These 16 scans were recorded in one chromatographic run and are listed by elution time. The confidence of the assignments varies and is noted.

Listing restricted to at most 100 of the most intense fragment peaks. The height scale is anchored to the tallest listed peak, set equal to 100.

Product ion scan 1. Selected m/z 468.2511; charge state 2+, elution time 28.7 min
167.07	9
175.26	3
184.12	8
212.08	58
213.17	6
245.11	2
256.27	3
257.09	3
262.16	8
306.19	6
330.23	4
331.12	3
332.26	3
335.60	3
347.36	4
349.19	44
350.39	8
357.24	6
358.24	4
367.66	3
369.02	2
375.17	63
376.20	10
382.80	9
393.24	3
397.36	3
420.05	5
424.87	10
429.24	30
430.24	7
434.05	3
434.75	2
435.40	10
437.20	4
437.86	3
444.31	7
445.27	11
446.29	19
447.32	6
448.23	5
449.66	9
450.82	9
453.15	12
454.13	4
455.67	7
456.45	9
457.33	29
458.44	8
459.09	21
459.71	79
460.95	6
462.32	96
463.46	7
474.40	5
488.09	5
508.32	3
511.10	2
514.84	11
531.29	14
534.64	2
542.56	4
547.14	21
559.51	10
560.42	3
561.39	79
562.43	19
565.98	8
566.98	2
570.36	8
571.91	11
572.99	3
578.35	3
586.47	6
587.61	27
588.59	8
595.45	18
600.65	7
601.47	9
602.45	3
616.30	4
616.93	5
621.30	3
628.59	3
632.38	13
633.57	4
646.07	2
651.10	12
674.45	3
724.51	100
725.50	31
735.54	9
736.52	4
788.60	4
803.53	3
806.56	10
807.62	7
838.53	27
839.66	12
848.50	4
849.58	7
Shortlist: {"(carb)-MSLSVLSR": "probable, 85%"}
Error: -3.2 ppm | Bonds covered: 2 of 7 | Protein: F-actin-capping protein subunit alpha-3 (Capza3, P70190)
Assigned peaks: y4 at 474.40, y5 at 561.39, b4 at 462.32, y4-NH3 at 457.33, b4-H2O at 444.31, b3 or y3 at 375.17, precursor-H2O²⁺ at 459.71, y4-NH3 13C at 458.44, b4 13C at 463.46, y5 13C at 562.43

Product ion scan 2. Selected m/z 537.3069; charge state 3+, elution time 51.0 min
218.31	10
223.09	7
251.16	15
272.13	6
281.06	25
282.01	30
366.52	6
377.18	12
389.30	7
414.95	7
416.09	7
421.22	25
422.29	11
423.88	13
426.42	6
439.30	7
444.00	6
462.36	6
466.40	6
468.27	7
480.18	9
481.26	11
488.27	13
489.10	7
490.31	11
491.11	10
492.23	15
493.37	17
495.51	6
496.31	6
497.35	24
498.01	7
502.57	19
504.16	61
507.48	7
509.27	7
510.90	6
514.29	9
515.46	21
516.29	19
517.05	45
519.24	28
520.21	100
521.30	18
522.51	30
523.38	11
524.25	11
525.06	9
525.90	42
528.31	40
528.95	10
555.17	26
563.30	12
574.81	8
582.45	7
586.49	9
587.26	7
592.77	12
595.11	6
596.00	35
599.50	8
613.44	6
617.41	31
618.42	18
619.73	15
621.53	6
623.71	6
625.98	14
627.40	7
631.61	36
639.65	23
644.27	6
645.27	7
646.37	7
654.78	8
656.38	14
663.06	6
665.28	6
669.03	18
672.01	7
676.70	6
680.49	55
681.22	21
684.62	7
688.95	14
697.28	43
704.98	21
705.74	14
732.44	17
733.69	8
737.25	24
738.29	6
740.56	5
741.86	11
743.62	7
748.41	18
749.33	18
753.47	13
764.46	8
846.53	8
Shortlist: {"HLGLPVFNTVK(cam)EAK": "possible, 50%", "HLGLPVFNTVKE(cam)AK": "unlikely, 25%"}
Assigned peaks, taking the likeliest candidate: y2 at 218.31, y5 at 631.61, y7 at 846.53, y7²⁺ at 423.88, y8²⁺ at 497.35, y12²⁺ at 680.49, y13²⁺ at 737.25, b2 at 251.16, b4 at 421.22, b6 at 617.41, b7 at 764.46, b12²⁺ at 697.28, y4-H2O at 514.29, y5-H2O at 613.44, b9²⁺ or a5 at 490.31, y6 or b13²⁺ at 732.44

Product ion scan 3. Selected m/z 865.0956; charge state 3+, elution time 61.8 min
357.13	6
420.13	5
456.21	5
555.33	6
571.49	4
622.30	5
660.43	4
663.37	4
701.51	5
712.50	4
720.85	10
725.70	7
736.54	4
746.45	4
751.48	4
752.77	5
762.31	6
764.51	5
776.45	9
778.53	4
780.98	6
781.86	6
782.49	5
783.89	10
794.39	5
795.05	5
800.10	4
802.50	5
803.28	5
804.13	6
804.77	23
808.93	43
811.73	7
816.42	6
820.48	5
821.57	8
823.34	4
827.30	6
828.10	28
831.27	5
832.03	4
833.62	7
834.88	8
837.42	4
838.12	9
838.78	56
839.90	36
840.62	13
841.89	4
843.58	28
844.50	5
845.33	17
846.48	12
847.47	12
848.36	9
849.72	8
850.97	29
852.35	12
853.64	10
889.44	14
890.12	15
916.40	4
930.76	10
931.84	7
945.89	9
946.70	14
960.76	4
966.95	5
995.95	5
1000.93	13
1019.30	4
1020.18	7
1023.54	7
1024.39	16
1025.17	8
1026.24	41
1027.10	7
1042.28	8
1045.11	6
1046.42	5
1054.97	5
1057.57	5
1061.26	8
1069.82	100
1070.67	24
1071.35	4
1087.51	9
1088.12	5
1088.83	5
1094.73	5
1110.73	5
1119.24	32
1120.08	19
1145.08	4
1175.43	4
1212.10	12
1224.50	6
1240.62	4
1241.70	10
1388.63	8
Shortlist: {"LGGEVSC(cam)LVAGTKC(cam)DK(cam)VVQDLC(cam)K": "possible, 50%", "LGGEVSC(cam)LVAGTK(cam)C(cam)DKVVQDLC(cam)K": "unlikely, 15%", "LGGEVSC(cam)LVAGTKC(cam)D(cam)KVVQDLC(cam)K": "unlikely, 5%"}
Assigned peaks, taking the likeliest candidate: y3 at 420.13, y5 at 663.37, y6 at 762.31, y8 at 1046.42, y13²⁺ at 804.77, y15²⁺ at 889.44, y16²⁺ at 945.89, y17²⁺ at 1026.24, y18²⁺ at 1069.82, y19²⁺ at 1119.24, y21²⁺ at 1212.10, y22²⁺ at 1240.62, b4 at 357.13, b5 at 456.21, b8 at 816.42, b20²⁺ at 1087.51, y7-H2O at 843.58

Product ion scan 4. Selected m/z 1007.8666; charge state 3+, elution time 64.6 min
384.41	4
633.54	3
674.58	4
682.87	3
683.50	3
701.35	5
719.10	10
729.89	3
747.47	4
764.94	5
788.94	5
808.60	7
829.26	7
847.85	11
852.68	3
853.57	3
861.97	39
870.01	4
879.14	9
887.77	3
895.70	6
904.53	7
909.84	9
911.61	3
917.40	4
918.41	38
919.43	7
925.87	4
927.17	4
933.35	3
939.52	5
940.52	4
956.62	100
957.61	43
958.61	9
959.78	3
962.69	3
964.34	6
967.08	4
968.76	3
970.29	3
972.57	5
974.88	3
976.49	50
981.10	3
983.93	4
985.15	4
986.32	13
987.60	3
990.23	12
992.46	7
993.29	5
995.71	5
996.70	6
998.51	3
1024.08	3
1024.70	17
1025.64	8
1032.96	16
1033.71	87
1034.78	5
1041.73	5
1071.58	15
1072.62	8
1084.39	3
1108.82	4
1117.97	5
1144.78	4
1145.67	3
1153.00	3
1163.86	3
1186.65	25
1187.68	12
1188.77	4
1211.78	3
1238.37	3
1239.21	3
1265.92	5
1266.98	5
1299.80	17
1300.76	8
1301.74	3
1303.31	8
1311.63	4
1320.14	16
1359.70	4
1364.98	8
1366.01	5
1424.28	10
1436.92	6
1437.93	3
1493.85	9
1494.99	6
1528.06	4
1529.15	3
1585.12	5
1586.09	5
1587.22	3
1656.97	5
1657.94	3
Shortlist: none found

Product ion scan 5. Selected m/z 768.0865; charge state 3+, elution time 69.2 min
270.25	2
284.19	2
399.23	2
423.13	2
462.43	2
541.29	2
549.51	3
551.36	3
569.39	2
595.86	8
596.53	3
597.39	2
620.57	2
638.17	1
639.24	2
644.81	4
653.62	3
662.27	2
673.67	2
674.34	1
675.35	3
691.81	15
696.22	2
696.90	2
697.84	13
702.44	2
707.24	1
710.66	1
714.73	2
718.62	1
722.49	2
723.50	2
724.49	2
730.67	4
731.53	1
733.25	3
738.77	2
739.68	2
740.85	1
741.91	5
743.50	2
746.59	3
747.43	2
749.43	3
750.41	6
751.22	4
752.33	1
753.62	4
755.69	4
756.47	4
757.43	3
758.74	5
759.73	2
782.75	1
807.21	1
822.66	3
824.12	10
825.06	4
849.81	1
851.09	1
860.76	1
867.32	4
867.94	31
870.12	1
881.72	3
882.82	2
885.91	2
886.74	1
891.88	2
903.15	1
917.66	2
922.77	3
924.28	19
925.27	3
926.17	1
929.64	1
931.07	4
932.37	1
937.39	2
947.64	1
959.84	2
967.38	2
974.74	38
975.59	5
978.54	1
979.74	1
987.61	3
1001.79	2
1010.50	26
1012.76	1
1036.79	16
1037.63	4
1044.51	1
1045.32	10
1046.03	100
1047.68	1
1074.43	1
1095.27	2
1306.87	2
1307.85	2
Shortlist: {"IVAATLSDPELFK(cam)EWKGNVK": "unlikely, 25%", "IVAATLSDPELFKE(cam)WKGNVK": "unlikely, 20%", "IVAATLSDPELFKEWK(cam)GNVK": "unlikely, 15%", "IVAATLSDPE(cam)LFKEWKGNVK": "unlikely, 5%"}
Assigned peaks, taking the likeliest candidate: y10²⁺ at 653.62, y13²⁺ at 824.12, y14²⁺ at 867.94, y15²⁺ at 924.28, y16²⁺ at 974.74, y17²⁺ at 1010.50, y18²⁺ at 1046.03, y18³⁺ at 697.84, y19²⁺ at 1095.27, y18-H2O²⁺ at 1036.79, b6-H2O at 551.36, y18-H2O³⁺ or y18-NH3³⁺ at 691.81

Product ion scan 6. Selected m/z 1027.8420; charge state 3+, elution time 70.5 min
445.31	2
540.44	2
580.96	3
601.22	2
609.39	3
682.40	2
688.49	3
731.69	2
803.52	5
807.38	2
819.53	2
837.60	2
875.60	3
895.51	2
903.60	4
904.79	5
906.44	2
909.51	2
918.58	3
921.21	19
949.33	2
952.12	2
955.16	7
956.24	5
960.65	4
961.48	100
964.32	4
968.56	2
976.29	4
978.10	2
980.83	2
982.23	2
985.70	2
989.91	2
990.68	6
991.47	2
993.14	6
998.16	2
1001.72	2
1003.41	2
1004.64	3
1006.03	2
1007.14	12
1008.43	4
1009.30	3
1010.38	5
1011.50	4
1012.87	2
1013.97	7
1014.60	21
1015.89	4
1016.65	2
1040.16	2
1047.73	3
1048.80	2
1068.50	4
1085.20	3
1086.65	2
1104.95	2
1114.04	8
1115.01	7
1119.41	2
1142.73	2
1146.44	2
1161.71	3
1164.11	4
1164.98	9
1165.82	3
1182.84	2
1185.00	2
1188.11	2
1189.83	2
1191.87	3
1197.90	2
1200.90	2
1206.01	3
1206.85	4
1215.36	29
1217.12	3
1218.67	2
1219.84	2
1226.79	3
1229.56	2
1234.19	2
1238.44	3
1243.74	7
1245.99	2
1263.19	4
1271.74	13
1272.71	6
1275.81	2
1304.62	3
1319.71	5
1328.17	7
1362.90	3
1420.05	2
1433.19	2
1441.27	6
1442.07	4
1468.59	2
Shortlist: unassigned

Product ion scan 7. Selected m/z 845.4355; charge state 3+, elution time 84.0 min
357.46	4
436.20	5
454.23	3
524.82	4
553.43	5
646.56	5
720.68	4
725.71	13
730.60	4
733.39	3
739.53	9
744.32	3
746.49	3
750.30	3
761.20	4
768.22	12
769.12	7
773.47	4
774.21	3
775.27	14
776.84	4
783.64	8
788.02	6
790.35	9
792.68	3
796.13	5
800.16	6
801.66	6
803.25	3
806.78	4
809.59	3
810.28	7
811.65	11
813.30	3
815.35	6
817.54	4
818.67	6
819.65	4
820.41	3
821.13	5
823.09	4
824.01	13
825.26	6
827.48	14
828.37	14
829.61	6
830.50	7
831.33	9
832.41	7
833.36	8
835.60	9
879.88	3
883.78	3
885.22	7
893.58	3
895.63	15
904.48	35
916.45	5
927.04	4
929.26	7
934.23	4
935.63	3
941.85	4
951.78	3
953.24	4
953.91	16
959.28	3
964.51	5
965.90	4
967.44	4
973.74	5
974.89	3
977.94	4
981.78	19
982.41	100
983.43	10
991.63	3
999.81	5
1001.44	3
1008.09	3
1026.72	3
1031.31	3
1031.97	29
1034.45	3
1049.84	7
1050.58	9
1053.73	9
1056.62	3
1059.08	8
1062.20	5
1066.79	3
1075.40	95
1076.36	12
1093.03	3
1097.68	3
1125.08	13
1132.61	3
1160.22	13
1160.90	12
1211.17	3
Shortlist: {"LTAVSVGVQGSGWGWLGFN(deam)KEQGR": "possible, 50%", "LTAVSVGVQGSGWGWLGFNKEQ(deam)GR": "unlikely, 25%", "LTAVSVGVQ(deam)GSGWGWLGFNKEQGR": "unlikely, 15%"}
Protein: Superoxide dismutase [Mn], mitochondrial (Sod2, P09671)
Assigned peaks, taking the likeliest candidate: y16²⁺ at 904.48, y17²⁺ at 953.91, y18²⁺ at 982.41, y19²⁺ at 1031.97, y20²⁺ at 1075.40, y21²⁺ at 1125.08, y22²⁺ at 1160.90, b12 at 1056.62, a9 at 827.48, y13²⁺ or y22-H2O³⁺ at 768.22, y16-H2O²⁺ or b10-NH3 at 895.63

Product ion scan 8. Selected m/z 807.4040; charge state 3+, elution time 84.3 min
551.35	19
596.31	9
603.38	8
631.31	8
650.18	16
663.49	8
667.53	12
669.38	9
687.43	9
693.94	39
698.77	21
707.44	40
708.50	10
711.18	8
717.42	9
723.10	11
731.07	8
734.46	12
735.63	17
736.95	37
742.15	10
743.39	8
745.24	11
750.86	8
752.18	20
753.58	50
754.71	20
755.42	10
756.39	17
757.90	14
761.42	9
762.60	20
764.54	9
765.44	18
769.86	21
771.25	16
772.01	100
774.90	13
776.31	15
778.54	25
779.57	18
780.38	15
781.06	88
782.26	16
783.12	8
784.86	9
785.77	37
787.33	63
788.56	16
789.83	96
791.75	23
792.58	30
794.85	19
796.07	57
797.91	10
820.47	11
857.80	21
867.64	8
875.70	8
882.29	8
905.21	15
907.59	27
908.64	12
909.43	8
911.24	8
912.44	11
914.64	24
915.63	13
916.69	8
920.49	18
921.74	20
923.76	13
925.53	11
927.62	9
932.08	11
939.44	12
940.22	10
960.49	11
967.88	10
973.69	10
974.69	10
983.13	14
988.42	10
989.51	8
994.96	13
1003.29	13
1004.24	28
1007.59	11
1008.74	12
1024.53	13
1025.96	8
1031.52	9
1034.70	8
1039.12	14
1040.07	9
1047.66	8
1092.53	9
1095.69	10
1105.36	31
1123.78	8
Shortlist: {"ASALAC(cam)LKVPEAN(deam)SSWMDTVIR": "probable, 85%"}
Error: +1.1 ppm | Bonds covered: 9 of 21 | Protein: Dihydrolipoyllysine-residue acetyltransferase component of pyruvate dehydrogenase complex, mitochondrial (Dlat, Q8BMF4)
Assigned peaks: y5 at 603.38, y6 at 734.46, y7 at 920.49, y8 at 1007.59, y13²⁺ at 753.58, y15²⁺ at 867.64, y17²⁺ at 1004.24, y19³⁺ at 731.07, b7 at 687.43, b9 at 914.64, b14²⁺ at 707.44, b15²⁺ at 750.86, b21²⁺ at 1123.78, b9 13C at 915.63

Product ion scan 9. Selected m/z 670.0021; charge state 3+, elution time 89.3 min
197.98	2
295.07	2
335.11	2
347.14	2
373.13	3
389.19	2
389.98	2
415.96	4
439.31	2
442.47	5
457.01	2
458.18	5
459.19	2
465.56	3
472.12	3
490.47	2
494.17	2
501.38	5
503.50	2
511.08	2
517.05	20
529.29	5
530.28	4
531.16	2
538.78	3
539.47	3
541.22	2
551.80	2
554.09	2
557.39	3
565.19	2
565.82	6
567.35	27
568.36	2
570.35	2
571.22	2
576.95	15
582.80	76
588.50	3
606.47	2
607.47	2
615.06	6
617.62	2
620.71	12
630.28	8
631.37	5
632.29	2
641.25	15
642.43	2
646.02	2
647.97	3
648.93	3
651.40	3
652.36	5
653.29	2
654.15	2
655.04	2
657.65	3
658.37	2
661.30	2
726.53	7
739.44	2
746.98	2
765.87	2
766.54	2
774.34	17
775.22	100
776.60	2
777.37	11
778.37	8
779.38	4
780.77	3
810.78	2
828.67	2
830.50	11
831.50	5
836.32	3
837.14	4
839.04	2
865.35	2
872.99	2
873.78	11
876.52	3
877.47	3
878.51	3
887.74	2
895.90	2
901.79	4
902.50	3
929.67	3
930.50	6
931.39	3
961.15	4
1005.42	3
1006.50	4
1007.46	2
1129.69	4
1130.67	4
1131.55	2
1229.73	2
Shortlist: {"C(cam)IAQMVSSQAANIRSGWK with an M+1 precursor": "possible, 40%"}
Assigned peaks: y10 at 1130.67, b9 at 1005.42, y10 13C at 1131.55

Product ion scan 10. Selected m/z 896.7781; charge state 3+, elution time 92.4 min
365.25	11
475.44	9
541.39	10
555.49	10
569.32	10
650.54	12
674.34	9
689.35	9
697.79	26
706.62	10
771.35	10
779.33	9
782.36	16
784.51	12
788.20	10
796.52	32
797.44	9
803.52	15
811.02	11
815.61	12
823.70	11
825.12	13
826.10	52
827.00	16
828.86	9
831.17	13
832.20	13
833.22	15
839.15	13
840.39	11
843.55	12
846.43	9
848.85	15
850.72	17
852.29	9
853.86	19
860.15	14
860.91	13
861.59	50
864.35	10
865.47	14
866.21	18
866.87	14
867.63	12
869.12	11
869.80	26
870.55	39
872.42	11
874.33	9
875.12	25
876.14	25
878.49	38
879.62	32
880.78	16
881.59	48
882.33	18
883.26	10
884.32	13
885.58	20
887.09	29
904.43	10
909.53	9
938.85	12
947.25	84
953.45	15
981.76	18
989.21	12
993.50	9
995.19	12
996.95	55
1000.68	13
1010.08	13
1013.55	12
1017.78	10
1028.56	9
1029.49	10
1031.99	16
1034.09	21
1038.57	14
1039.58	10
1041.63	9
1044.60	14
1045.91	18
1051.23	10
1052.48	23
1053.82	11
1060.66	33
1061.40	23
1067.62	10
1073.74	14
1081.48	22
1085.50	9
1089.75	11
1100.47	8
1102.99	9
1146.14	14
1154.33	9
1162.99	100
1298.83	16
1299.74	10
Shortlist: {"(cam)-FC(cam)GFQVLEPQLVYSIGHTPPDAR": "unlikely, 25%"}
Assigned peaks: y15²⁺ at 826.10, y17²⁺ at 947.25, y18²⁺ at 996.95, y19²⁺ at 1060.66, y21²⁺ at 1162.99, b2 at 365.25, b4 at 569.32, b6 at 796.52, b7 at 909.53, b8 at 1038.57, b18²⁺ at 1067.62, b6 13C at 797.44, b8 13C at 1039.58

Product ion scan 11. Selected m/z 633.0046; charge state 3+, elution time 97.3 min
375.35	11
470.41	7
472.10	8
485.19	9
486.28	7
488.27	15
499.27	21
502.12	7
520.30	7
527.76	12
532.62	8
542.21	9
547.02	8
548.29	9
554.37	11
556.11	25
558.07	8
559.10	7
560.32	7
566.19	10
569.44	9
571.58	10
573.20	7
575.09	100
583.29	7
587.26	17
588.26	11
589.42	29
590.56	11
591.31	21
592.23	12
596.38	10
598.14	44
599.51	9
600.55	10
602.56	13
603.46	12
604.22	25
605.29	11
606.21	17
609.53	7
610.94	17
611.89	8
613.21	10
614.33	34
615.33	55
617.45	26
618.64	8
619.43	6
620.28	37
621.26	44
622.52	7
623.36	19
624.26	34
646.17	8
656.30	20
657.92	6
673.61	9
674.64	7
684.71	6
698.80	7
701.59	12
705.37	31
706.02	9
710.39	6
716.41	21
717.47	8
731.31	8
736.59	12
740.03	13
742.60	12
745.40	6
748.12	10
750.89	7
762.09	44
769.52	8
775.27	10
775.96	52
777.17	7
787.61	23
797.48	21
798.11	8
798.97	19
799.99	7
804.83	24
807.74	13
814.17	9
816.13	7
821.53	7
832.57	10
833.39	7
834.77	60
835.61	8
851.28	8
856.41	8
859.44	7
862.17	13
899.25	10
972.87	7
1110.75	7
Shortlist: unidentified

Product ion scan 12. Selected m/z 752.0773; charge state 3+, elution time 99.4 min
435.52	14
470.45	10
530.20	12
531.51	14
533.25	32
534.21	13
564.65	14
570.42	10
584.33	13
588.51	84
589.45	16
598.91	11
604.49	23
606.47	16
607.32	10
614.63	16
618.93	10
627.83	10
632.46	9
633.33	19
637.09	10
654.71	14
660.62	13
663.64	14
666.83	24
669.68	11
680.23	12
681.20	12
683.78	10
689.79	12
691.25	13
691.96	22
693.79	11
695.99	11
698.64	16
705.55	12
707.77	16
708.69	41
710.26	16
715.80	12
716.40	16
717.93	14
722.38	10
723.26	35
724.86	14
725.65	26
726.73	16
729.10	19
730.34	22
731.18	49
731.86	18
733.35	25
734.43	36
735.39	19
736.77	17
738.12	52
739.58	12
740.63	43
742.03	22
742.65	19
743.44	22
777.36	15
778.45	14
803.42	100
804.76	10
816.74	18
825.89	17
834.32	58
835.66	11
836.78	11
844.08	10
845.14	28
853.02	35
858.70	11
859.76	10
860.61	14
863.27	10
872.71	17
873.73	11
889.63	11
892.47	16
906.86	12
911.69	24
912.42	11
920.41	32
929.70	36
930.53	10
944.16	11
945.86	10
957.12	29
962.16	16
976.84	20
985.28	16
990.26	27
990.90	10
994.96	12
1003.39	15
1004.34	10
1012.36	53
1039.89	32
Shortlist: {"REVENVAITALEGLK(carb)GDLAGR": "probable, 90%"}
Error: +1.0 ppm | Bonds covered: 9 of 20 | Protein: Creatine kinase S-type, mitochondrial (Ckmt2, Q6P8J7)
Assigned peaks: y5 at 531.51, y6 at 588.51, y8 at 872.71, y9 at 929.70, y10²⁺ at 530.20, y14²⁺ at 729.10, y19²⁺ at 985.28, b15²⁺ at 834.32, b17²⁺ at 920.41, b19²⁺ at 1012.36, b12²⁺ or y13-H2O²⁺ at 663.64, y6 13C at 589.45, y8 13C at 873.73, y9 13C at 930.53

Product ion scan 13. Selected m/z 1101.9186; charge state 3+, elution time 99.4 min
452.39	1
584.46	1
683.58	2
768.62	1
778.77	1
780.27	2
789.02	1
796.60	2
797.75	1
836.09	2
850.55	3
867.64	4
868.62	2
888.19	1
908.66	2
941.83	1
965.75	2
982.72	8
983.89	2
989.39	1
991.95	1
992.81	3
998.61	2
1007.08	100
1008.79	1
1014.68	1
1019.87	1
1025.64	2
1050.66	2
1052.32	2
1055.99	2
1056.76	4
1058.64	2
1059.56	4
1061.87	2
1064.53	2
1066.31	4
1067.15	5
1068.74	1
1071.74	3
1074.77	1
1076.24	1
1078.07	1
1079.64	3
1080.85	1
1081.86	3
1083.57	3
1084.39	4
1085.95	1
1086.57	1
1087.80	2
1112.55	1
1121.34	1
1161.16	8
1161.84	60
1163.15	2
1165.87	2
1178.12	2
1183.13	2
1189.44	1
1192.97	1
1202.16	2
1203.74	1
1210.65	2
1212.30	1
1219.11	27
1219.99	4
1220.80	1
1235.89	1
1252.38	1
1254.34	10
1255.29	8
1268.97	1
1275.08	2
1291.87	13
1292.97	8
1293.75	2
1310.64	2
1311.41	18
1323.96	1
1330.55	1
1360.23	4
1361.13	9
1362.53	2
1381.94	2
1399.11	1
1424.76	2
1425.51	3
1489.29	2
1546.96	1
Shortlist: {"LVNQEVLADPLVPPQ(deam)LTIKDFYMTDSISR": "unlikely, 30%", "LVNQEVLADPLVPPQLTIKDFYMTDSISR with an M+1 precursor": "unlikely, 10%"}
Assigned peaks, taking the likeliest candidate: y17²⁺ at 1007.08, y18²⁺ at 1056.76, y20²⁺ at 1161.84, y21²⁺ at 1219.11, y22²⁺ at 1254.34, y23²⁺ at 1311.41, y24²⁺ at 1361.13, y25²⁺ at 1425.51, y26²⁺ at 1489.29, b7 at 796.60, b8 at 867.64, b9 at 982.72, b10 at 1079.64, b12 at 1291.87, b8-NH3 at 850.55, b20-H2O²⁺ at 1084.39, b7 13C at 797.75, b8 13C at 868.62, b9 13C at 983.89, b12 13C at 1292.97

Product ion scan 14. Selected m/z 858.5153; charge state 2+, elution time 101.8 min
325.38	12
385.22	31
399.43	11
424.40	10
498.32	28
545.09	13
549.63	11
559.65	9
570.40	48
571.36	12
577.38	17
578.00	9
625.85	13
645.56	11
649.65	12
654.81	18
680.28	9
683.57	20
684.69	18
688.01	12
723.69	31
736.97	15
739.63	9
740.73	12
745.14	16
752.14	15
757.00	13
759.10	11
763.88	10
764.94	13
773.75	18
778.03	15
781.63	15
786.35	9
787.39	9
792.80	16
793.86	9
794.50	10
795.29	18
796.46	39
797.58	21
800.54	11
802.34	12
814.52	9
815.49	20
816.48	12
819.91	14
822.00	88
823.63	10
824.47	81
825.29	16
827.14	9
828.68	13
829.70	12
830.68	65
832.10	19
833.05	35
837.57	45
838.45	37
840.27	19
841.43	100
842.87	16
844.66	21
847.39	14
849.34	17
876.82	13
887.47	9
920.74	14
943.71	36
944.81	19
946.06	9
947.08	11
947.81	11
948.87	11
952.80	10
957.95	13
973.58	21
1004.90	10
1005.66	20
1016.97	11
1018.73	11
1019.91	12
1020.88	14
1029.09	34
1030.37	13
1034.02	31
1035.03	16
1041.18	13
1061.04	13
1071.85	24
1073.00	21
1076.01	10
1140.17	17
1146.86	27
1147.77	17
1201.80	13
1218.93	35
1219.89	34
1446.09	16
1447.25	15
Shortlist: {"(cam)-NVNIFKFIIPNIVK": "likely, 70%"}
Assigned peaks: y5 at 570.40, y6 at 683.57, y7 at 796.46, y8 at 943.71, y9 at 1071.85, y10 at 1218.93, y12 at 1446.09, y12²⁺ at 723.69, b3 at 385.22, b4 at 498.32, b5 at 645.56, b7 at 920.74, b9 at 1146.86, y5 13C at 571.36, y7 13C at 797.58, y8 13C at 944.81, b9 13C at 1147.77, y12 13C at 1447.25

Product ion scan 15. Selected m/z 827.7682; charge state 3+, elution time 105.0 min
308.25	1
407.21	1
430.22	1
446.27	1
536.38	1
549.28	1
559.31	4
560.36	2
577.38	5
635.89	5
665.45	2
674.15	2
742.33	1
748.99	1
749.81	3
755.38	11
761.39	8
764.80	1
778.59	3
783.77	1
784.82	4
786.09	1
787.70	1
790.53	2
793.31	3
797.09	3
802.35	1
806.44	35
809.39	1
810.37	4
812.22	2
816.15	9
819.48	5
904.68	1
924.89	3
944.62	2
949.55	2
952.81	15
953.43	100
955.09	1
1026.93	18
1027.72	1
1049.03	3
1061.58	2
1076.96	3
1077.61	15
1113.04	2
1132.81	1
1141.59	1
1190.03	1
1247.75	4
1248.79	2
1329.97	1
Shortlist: {"LSQTFPNADFAEITK(cam)LATDLTK": "unlikely, 15%", "LSQTFPNADFAE(cam)ITKLATDLTK": "unlikely, 10%", "LSQTFPNAD(cam)FAEITKLATDLTK": "unlikely, 10%"}
Assigned peaks, taking the likeliest candidate: y17³⁺ at 635.89, y18²⁺ at 1026.93, y19²⁺ at 1076.96, y20-H2O³⁺ at 755.38, y17²⁺ or b17²⁺ at 952.81

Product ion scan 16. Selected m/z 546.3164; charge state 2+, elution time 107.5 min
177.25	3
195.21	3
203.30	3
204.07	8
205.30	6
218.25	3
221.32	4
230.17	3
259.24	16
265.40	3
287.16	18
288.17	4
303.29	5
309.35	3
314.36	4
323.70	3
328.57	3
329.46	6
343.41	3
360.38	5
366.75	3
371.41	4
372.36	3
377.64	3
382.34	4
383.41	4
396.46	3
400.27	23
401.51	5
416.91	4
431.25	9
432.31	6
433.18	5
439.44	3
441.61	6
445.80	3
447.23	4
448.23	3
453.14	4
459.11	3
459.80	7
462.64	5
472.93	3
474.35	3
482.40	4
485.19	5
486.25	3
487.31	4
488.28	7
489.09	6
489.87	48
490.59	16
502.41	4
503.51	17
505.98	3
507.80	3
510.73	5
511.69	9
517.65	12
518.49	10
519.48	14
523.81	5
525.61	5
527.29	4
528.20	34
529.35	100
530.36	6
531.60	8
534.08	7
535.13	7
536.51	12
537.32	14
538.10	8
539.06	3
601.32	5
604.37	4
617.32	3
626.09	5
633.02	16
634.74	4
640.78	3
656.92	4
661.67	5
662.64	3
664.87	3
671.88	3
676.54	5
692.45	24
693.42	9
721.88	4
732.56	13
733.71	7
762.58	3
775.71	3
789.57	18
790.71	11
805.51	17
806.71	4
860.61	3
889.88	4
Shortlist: {"(cam)-ILM(ox)GSTLRK": "unlikely, 30%"}
Assigned peaks: y2 at 303.29, y4 at 517.65, y4²⁺ at 259.24, b3 at 431.25, b4 at 488.28, b6 at 676.54, b7 at 789.57, precursor-H2O²⁺ at 537.32, b7 13C at 790.71

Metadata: The sample was prepared from Mus musculus. Protease for the digest: trypsin. Acquired on LTQ Orbitrap Elite with CID. Fragments were measured at unit resolution, so match them within 0.5 m/z.